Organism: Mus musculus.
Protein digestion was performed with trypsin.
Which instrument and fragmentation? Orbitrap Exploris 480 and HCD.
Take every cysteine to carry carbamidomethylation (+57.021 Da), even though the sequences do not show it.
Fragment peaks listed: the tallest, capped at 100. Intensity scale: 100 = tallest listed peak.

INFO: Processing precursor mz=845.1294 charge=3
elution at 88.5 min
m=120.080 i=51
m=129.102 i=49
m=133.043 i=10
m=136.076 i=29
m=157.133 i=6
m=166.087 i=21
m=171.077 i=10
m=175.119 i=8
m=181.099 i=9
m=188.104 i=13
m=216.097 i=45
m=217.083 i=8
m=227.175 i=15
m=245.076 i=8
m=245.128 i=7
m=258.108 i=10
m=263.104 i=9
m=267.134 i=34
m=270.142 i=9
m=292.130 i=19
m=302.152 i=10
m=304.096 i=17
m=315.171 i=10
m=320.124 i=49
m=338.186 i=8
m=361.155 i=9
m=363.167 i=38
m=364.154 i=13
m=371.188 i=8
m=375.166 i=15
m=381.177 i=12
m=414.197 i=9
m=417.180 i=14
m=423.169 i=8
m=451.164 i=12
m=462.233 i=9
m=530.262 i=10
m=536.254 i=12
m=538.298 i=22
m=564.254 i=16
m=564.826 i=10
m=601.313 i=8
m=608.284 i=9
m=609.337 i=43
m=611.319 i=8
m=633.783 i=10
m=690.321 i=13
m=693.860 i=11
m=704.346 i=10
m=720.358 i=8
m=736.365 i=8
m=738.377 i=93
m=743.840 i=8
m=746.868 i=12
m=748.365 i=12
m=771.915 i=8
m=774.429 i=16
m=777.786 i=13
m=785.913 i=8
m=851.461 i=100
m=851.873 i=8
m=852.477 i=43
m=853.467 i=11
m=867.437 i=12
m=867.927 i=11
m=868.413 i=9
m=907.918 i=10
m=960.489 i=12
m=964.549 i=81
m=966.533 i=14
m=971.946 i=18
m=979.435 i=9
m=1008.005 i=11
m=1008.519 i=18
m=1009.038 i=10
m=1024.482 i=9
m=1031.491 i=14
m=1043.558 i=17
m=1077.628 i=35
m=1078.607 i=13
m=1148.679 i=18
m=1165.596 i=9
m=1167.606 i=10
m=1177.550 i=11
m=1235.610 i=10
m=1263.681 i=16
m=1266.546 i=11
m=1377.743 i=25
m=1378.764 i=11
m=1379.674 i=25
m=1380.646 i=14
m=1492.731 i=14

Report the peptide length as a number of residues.
23 residues long.

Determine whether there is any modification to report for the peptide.
No.

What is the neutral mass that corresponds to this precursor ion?
First m/z − 1.00728, then × 3: 2532.366 Da.

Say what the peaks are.
ion	m/z
Y immonium	136.076
y1+	175.119
b2+	292.130
y2+	338.186
internal DAIN	414.197
y4+	538.298
y5+	609.337
y6-H2O+	720.358
y6+	738.377
y7+	851.461
y8+	964.549
y19++	1009.038
b10+	1043.558
y9+	1077.628
y10+	1148.679
y11+	1263.681
y12+	1377.743

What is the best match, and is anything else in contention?
YQKPGIGLDAINDALLLEASIYR
Reliability: 0.99

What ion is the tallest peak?
m/z: 851.461 | Ion: y7+ | Description: the last 7 residues (LEASIYR), charge 1+

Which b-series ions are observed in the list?
b2 and b10.

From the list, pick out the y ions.
y1, y2, y4, y5, y6, y7, y8, y9, y10, y11, y12 and y19.